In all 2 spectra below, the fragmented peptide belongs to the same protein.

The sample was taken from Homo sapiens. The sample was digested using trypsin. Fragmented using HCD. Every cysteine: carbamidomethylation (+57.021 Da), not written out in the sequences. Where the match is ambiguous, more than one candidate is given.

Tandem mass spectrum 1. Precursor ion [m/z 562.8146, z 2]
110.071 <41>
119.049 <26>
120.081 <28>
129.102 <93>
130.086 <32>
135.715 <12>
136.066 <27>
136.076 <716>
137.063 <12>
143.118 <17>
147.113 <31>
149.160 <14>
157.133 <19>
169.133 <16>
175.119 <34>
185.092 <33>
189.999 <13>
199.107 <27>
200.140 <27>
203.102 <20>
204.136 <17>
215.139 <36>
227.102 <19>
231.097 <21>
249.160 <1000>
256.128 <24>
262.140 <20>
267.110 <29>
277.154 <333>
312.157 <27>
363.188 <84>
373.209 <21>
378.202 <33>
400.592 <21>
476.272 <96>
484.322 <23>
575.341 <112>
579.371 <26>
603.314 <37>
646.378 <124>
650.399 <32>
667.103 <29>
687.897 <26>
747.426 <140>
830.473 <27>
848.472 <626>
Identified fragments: y1 = 147.113; y2 = 262.140; y3 = 363.188; y4 = 476.272; y5 = 575.341; y6 = 646.378; y7 = 747.426; y8 = 848.472; b2 = 277.154; b3 = 378.202; y1-H2O = 129.102; y1-NH3 = 130.086; a2 = 249.160; internal TT-H2O = 185.092; internal TT = 203.102; internal LT = 215.139; internal TTAV = 373.209; Y immonium = 136.076
Proposed peptide: YLTTAVITN(deam)K (confidence 99%)

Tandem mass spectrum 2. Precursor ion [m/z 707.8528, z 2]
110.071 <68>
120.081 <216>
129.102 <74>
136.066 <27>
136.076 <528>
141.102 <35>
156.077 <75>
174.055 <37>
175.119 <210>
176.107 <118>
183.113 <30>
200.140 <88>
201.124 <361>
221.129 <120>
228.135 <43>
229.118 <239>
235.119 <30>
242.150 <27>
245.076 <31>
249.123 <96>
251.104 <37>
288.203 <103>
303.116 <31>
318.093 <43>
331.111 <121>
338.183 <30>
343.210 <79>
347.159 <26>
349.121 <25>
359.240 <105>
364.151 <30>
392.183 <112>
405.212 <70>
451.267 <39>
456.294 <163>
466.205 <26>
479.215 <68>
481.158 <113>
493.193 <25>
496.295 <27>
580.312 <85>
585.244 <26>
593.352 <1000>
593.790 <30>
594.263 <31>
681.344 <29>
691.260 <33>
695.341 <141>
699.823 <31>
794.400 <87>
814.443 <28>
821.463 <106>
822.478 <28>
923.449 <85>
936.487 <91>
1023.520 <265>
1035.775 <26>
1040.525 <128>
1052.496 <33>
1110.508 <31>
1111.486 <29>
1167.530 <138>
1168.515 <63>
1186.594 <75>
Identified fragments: y1 = 175.119; y2 = 288.203; y3 = 359.240; y4 = 496.295; y5 = 593.352; y7 = 821.463; y8 = 936.487; y9 = 1023.520; y10 = 1186.594; y10++ = 593.790; b2 = 229.118; b3 = 392.183; b4 = 479.215; b6-H2O = 691.260; a2 = 201.124; internal PH = 235.119; internal YS = 251.104; internal SDD = 318.093; internal YSDD = 481.158; H immonium = 110.071; Y immonium = 136.076
Proposed peptide: N(deam)LYSDDIPHALR (confidence 99%)

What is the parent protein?
Eukaryotic translation initiation factor 3 subunit E (EIF3E, P60228).

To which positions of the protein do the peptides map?
NLYSDDIPHALR (60-71), YLTTAVITNK (256-265).

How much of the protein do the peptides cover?
22 out of 445 residues (5%).